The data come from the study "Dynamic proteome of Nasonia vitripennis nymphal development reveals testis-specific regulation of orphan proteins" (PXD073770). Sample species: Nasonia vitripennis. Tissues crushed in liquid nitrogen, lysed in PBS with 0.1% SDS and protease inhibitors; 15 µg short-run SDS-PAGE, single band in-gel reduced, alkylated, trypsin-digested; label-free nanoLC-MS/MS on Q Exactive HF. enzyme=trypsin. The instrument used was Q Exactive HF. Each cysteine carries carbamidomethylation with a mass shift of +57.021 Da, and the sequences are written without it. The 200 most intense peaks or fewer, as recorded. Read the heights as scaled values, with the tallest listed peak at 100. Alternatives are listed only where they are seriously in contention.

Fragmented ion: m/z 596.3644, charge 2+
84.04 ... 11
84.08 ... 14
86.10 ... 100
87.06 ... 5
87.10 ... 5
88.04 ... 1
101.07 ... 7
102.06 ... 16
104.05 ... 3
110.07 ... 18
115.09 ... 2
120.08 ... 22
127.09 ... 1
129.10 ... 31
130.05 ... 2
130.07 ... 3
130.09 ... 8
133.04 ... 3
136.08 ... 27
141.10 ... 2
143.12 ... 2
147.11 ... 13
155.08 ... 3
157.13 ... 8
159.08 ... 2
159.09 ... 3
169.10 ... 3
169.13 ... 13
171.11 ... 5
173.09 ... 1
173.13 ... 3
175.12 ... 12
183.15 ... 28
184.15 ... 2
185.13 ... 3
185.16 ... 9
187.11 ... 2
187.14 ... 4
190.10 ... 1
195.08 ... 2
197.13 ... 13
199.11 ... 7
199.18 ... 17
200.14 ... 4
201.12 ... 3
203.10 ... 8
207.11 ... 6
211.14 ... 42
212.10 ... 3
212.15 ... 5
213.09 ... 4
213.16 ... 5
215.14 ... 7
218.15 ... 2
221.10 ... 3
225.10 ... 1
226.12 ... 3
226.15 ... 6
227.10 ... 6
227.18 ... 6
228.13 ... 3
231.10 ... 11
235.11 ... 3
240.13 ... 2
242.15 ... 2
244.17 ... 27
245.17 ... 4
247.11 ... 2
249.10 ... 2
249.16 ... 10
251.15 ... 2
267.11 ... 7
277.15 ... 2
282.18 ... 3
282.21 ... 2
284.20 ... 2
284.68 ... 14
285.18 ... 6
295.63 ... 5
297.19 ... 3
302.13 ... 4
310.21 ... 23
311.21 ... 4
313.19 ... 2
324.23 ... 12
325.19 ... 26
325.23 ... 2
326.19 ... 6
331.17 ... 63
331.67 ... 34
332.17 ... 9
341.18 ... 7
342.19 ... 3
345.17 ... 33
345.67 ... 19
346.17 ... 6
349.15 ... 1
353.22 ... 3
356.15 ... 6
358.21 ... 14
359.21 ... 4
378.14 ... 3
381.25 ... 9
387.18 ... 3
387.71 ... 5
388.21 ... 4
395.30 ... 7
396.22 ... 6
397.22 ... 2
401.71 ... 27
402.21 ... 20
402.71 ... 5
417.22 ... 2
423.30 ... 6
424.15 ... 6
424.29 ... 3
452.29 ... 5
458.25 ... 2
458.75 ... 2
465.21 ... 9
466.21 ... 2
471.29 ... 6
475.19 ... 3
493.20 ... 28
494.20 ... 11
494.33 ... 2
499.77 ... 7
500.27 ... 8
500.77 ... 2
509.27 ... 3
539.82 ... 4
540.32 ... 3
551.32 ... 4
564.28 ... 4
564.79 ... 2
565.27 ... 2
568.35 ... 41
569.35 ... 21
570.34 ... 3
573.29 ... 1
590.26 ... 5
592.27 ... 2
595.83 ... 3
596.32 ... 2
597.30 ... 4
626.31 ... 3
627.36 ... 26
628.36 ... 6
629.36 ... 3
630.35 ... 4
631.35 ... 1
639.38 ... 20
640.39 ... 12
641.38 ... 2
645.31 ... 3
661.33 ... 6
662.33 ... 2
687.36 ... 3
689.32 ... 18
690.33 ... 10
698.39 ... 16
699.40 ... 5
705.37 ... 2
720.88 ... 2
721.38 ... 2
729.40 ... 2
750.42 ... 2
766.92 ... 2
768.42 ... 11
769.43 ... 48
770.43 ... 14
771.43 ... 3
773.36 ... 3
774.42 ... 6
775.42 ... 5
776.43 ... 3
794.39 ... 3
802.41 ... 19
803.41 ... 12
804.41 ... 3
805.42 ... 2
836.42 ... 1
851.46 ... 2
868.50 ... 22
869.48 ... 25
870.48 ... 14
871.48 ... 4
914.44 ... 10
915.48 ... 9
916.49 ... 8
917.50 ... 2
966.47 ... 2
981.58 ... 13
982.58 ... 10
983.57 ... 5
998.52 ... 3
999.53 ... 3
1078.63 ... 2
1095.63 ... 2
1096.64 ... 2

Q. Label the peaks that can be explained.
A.
175.12  y1 +R
417.22  y3 +QN
627.36  y5 +PI
698.39  y6 +A
769.43  y7 +A
868.50  y8 +V
981.58  y9 +L
1078.63  y10 +P
539.82  y10^2+
211.14  b2 +LP
324.23  b3 +L
423.30  b4 +V
494.33  b5 +A
183.15  a2
395.30  a4
240.13  internal-AAP
242.15  internal-VAA
282.18  internal-API
284.20  internal-LVA
310.21  internal-PLV
353.22  internal-AAPI
381.25  internal-PLVA
452.29  internal-PLVAA
84.04  Q-17 immonium
86.10  L/I immonium
87.06  N immonium
101.07  Q immonium
87.10  L/I immonium isotope
184.15  a2 isotope
212.15  b2 isotope
311.21  internal-PLV isotope
325.23  b3 isotope
628.36  y5 isotope
629.36  y5 2nd isotope
699.40  y6 isotope
770.43  y7 isotope
771.43  y7 2nd isotope

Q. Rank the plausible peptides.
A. LPLVAAPIQNR
Confidence: confident, 99%
Alternatives: -

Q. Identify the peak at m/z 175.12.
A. m/z 175.12 is due to y1, that is, the last residue (R), charge 1+.